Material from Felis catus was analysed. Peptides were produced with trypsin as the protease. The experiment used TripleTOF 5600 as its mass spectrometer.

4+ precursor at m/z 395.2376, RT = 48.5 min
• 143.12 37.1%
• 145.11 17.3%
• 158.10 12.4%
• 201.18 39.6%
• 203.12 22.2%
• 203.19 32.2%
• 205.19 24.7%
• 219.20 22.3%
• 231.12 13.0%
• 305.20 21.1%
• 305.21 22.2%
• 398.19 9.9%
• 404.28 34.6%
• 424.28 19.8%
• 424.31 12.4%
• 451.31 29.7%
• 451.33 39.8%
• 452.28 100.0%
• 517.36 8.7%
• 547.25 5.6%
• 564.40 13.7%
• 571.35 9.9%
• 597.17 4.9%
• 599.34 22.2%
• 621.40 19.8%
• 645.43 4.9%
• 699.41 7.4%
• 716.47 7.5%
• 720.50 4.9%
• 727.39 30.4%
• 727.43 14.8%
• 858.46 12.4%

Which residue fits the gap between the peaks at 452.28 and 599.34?
They sit 147.06 apart, and that matches phenylalanine (F) (residue mass 147.07).

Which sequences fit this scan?
1) [iTRAQ8plex]-FFQMVGLK[iTRAQ8plex] (98%)

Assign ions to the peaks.
452.28	b(1)
451.33	y(1)
599.34	b(2)
424.28	a(1)
564.40	y(2)
858.46	b(4)
571.35	a(2)
699.41	a(3)
720.50	y(4)

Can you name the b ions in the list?
b1, b2 and b4.

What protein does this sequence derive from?
Parvalbumin alpha (PVALB, P80079), residues 30 to 37.

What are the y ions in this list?
y1, y2 and y4.